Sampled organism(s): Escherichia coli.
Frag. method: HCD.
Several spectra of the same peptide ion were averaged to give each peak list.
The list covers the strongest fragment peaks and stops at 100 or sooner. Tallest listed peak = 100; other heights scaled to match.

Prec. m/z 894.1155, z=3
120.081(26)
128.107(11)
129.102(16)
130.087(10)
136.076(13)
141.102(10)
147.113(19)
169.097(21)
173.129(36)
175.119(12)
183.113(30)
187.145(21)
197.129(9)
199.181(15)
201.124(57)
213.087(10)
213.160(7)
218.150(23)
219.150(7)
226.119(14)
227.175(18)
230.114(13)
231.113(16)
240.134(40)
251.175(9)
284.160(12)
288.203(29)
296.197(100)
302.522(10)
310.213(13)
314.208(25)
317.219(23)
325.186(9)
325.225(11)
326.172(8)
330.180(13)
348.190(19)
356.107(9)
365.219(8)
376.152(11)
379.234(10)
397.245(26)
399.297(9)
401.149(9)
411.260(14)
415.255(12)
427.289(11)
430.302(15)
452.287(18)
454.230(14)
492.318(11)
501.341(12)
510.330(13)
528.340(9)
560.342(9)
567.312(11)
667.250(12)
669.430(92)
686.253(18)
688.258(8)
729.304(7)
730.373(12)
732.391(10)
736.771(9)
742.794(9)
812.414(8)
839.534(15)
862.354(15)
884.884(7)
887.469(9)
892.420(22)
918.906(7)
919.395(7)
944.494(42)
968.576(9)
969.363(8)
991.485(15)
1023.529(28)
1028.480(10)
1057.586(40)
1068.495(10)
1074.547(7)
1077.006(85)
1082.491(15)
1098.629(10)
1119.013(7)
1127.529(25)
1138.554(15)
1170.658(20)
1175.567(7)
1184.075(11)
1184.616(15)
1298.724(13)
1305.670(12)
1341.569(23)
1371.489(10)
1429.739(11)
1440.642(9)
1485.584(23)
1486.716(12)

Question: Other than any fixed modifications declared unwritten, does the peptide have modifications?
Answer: No.

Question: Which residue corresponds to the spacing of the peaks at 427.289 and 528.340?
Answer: They sit 101.051 apart, and that matches threonine (T) (residue mass 101.048).

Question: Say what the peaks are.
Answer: {"147.11": "y1 +K", "218.15": "y2 +A", "317.22": "y3 +V", "430.30": "y4 +L", "501.34": "y5 +A", "251.18": "y5++", "669.43": "y7 +PA", "839.53": "y9 +GI", "968.58": "y10 +E", "1429.74": "y14", "812.41": "y16++ +HG", "1028.48": "y20++", "1077.01": "y21++ +P", "1127.53": "y22++ +T", "1184.08": "y23++ +L", "201.12": "b2 +VT", "314.21": "b3 +I", "427.29": "b4 +L", "528.34": "b5 +T", "129.10": "y1-H2O", "130.09": "y1-NH3", "1068.50": "y21-NH3++", "1119.01": "y22-NH3++", "1175.57": "y23-NH3++", "183.11": "b2-H2O", "296.20": "b3-H2O", "510.33": "b5-H2O", "173.13": "a2", "399.30": "a4", "141.10": "int(PA-CO)", "169.10": "int(PA)", "199.18": "int(IL-CO)", "213.16": "int(LV)", "227.18": "int(IL)", "240.13": "int(PAA)", "401.15": "int(PGMD)", "452.29": "int(PAALV)", "667.25": "int(PGMDEH)", "219.15": "y2 iso1"}

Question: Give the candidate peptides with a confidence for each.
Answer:
#1 VTILTPGMDEHGNMSEEGIPAALVAK: 99%

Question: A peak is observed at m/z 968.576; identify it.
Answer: The peak at m/z 968.576 is y10: the last 10 residues (EGIPAALVAK), charge 1+.

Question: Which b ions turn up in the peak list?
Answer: b2, b3, b4 and b5.

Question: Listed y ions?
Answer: y1, y2, y3, y4, y5, y7, y9, y10, y14, y16, y20, y21, y22 and y23.